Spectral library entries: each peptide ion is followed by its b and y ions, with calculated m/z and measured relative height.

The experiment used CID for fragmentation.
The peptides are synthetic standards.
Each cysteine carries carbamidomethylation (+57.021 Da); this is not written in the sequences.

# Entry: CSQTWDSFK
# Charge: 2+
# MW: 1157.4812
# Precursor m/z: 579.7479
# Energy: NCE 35
248.070 201 b2
294.181 102 y2
376.129 308 b3
381.213 480 y3
392.187 11 y6++
456.217 59 y7++
477.176 244 b4
496.240 535 y4
499.733 63 y8++
663.255 87 b5
682.320 778 y5
778.282 252 b6
783.367 1000 y6
865.315 28 b7
911.426 670 y7
998.458 137 y8
1012.383 89 b8

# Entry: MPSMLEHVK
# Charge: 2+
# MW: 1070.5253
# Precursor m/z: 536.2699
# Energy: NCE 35
229.101 55 b2
246.181 52 y2
313.187 8 y5++
316.133 61 b3
378.707 9 y6++
383.240 80 y3
422.223 231 y7++
447.173 41 b4
463.217 60 b8++
470.750 1000 y8++
512.283 209 y4
560.257 41 b5
625.367 232 y5
689.300 40 b6
756.407 123 y6
826.359 143 b7
843.439 472 y7
925.427 181 b8
940.492 451 y8

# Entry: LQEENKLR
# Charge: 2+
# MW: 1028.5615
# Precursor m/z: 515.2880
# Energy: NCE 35
175.119 91 y1
242.150 235 b2
265.674 5 y4++
288.203 80 y2
330.195 7 y5++
371.193 66 b3
394.717 82 y6++
416.298 58 y3
428.232 13 b7++
458.746 177 y7++
500.235 41 b4
530.341 126 y4
614.278 20 b5
659.383 214 y5
742.373 22 b6
788.426 1000 y6
855.457 109 b7
916.485 15 y7

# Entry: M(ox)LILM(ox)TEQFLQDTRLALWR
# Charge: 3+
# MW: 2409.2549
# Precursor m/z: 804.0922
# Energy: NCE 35
261.127 92 b2
273.163 5 y4++
361.198 4 y2
374.211 285 b3
407.756 11 y6++
458.280 84 y7++
474.282 10 y3
487.295 37 b4
515.793 26 y8++
545.319 18 y4
579.823 47 y9++
634.330 27 b5
636.365 74 y10++
658.404 16 y5
709.899 66 y11++
735.378 28 b6
773.928 129 y12++
814.505 17 y6
838.449 130 y13++
864.421 13 b7
888.973 417 y14++
915.552 31 y7
933.479 27 b15++
962.491 659 y15++
992.479 29 b8
1025.539 25 b17++
1030.579 14 y8
1075.575 1000 y17++
1118.579 6 b18++
1132.117 42 y18++
1139.547 22 b9
1158.638 1 y9
1252.632 17 b10
1380.690 17 b11
1418.790 1 y11
1495.717 11 b12
1596.765 1 b13
1752.866 2 b14

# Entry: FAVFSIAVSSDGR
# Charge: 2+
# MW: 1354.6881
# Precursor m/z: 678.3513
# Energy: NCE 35
219.113 73 b2
232.140 120 y2
310.654 56 y6++
318.181 57 b3
346.172 17 y7++
347.167 198 y3
434.199 493 y4
446.230 32 y9++
465.250 92 b4
521.231 1000 y5
552.282 225 b5
569.299 126 y11++
604.817 230 y12++
620.300 750 y6
665.366 445 b6
691.337 895 y7
736.403 344 b7
804.421 383 y8
835.471 302 b8
891.453 365 y9
922.503 239 b9
1009.535 45 b10
1038.521 440 y10
1124.562 74 b11
1137.590 96 y11
1181.584 45 b12
1208.627 71 y12

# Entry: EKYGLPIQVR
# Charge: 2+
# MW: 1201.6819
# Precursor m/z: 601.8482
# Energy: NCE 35
175.119 8 y1
258.145 68 b2
274.187 20 y2
402.246 31 y3
421.208 147 b3
473.279 16 y8++
478.230 23 b4
515.330 15 y4
537.327 108 y9++
591.314 145 b5
612.383 1000 y5
688.366 3 b6
725.467 78 y6
782.488 346 y7
801.451 10 b7
929.509 4 b8
945.552 521 y8
1028.578 15 b9

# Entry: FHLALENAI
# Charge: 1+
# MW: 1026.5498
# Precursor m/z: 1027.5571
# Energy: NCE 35
285.135 3 b2
317.182 4 y3
398.219 79 b3
446.225 10 y4
469.256 94 b4
559.309 11 y5
582.340 152 b5
630.346 15 y6
711.382 244 b6
743.430 38 y7
825.425 229 b7
880.489 22 y8
896.462 1000 b8

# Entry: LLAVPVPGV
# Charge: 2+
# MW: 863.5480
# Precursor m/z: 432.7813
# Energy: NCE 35
175.108 3 y2
227.175 35 b2
272.160 622 y3
298.213 30 b3
371.229 24 y4
397.281 755 b4
468.282 1000 y5
494.334 20 b5
567.350 10 y6
593.402 621 b6
638.387 51 y7
690.455 7 b7
747.476 23 b8
751.471 2 y8

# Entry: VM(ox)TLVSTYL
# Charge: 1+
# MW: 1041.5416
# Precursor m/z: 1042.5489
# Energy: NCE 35
295.165 2 y2
348.159 23 b3
396.213 5 y3
461.243 150 b4
483.245 87 y4
560.311 354 b5
582.313 47 y5
647.343 99 b6
695.397 72 y6
748.391 220 b7
796.445 62 y7
911.454 1000 b8
943.480 5 y8

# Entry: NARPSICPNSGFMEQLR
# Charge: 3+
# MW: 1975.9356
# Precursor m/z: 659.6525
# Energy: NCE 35
186.087 3 b2
220.124 1 b4++
273.156 6 y4++
288.203 91 y2
320.182 16 b6++
342.188 103 b3
400.198 652 b7++
412.210 104 y6++
416.262 101 y3
439.241 15 b4
448.724 46 b8++
484.237 127 y8++
505.745 185 b9++
526.273 83 b5
541.258 244 y9++
545.304 306 y4
549.261 542 b10++
577.772 181 b11++
589.785 1000 y10++
639.357 466 b6
651.306 540 b12++
669.800 247 y11++
676.345 455 y5
716.827 399 b13++
726.342 53 y12++
769.858 35 y13++
781.348 190 b14++
799.388 959 b7
818.385 237 y14++
823.413 257 y6
845.377 151 b15++
880.435 433 y7
896.435 155 y15++
896.441 155 b8
901.919 298 b16++
931.954 30 y16++
967.467 182 y8
1010.484 71 b9
1081.510 20 y9
1097.516 17 b10
1154.537 49 b11
1178.562 276 y10
1301.606 22 b12

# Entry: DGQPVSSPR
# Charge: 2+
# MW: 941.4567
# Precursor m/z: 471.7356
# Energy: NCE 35
173.056 32 b2
175.119 1 y1
272.172 29 y2
273.156 11 y5++
301.114 261 b3
321.682 86 y6++
359.204 72 y3
385.711 30 y7++
398.167 10 b4
414.222 4 y8++
446.236 94 y4
497.235 51 b5
545.304 17 y5
584.267 38 b6
642.357 1000 y6
671.299 14 b7
768.352 1 b8
770.416 1 y7